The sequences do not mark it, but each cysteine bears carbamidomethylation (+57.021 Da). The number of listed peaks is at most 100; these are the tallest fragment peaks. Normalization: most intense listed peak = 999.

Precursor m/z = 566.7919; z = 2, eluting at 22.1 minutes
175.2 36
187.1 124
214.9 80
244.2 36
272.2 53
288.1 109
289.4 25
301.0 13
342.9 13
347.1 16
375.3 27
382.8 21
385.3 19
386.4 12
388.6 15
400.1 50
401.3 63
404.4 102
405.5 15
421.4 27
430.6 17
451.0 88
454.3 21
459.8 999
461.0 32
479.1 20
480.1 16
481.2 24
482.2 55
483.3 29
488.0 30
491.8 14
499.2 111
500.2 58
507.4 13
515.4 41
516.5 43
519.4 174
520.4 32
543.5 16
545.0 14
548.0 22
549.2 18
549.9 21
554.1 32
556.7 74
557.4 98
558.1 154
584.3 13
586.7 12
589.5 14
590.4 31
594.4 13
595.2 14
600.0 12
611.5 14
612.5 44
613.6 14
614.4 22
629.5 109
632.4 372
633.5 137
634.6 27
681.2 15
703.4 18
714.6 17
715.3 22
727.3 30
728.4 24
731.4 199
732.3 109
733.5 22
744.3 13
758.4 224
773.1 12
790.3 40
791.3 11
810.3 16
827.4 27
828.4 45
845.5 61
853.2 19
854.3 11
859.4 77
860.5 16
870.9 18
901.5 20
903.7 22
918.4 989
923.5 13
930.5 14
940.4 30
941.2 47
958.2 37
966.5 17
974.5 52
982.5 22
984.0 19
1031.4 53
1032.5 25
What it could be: {"TICENNIIR": 0.99}
Molecular formula: C46H81N15O16S | Matched intensity: 51% | Backbone bonds with an ion: 7 of 8 | Organism: Acetobacterium wieringae | Neutral mass: 1131.569 Da | Cleavage: one end was not made by the enzyme | Order not fixed by the main ion series: T1-I2
Matched peaks: 175.2 [y_1+], 187.1 [a_2+], 214.9 [b_2+], 288.1 [y_2+], 375.3 [b_3+], 401.3 [y_3+], 451.0 [y_7-H2O++], 459.8 [y_7++], 515.4 [y_4+], 558.1 [precursor-H2O++], 629.5 [y_5+], 715.3 [b_6-NH3+], 758.4 [y_6+], 827.4 [b_7-H2O+], 828.4 [b_7-NH3+], 845.5 [b_7+], 901.5 [y_7-NH3+], 918.4 [y_7+], 940.4 [b_8-H2O+]

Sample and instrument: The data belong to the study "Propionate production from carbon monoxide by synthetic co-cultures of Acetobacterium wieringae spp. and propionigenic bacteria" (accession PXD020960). Organisms in this study: Acetobacterium wieringae and Anaerotignum neopropionicum DSM 3847. Sample conditions: strain: Acetobacterium wieringae strain JM + Anaerotignum neopropionicum DSM 3847; material: cell pellet; treatment: carbon monoxide with 20 mM acetate; medium: basal medium with 1 mM formate, 0.1 g/L yeast extract, 20 mM acetate, CO/N2/CO2 (50:30:20) headspace; time: day 15; extract: SDS lysate, in-gel trypsin digest; fraction: gel slice 3. Protease for the digest: trypsin. The instrument was LTQ Orbitrap, and the fragmentation method was CID. MS2 resolution: low (0.5 m/z tolerance).